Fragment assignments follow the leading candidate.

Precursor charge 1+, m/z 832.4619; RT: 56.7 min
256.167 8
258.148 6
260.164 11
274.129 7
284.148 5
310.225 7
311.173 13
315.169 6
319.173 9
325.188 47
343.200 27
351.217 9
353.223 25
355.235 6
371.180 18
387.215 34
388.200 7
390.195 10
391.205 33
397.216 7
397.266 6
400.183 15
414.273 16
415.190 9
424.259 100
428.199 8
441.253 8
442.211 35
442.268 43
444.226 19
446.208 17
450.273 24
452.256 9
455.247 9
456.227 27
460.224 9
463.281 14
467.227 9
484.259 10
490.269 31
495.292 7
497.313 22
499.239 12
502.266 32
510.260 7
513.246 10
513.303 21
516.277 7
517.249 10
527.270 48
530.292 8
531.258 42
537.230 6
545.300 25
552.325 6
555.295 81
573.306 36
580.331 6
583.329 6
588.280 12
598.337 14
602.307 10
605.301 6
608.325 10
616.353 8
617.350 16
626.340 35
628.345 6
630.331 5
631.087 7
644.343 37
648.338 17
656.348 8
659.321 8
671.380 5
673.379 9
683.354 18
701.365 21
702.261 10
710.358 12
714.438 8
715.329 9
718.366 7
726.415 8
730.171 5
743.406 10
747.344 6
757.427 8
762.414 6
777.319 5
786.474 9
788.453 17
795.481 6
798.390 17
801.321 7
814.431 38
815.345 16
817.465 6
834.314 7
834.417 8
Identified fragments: y3 (260.164); y4 (391.205); y5 (490.269); y7 (648.338); b3 (256.167); b4 (343.200); b5 (442.268); b6 (573.306); b7 (644.343); b8 (701.365); y7-H2O (630.331); y8-H2O (743.406); b4-H2O (325.188); b5-H2O (424.259); b6-H2O (555.295); b7-H2O (626.340); b8-H2O (683.354); a5 (414.273); a7 (616.353); a8 (673.379); int ASV (258.148)
First choice: ALASVMAGL - 99%
Formula: C36H65N9O11S | Mass error: +2.6 ppm | Intensity explained: 38% | Backbone bonds with an ion: 7 of 8 | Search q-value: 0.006 | Source protein: Cationic amino acid transporter 2 (SLC7A2, P52569) | Residues: 76-84 | Observed mass: 831.455 Da | Residues the ladder does not order: A1-L2

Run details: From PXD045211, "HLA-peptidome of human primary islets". Species: Homo sapiens. No protease digestion was performed before the peptides were measured. Instrument | timsTOF SCP.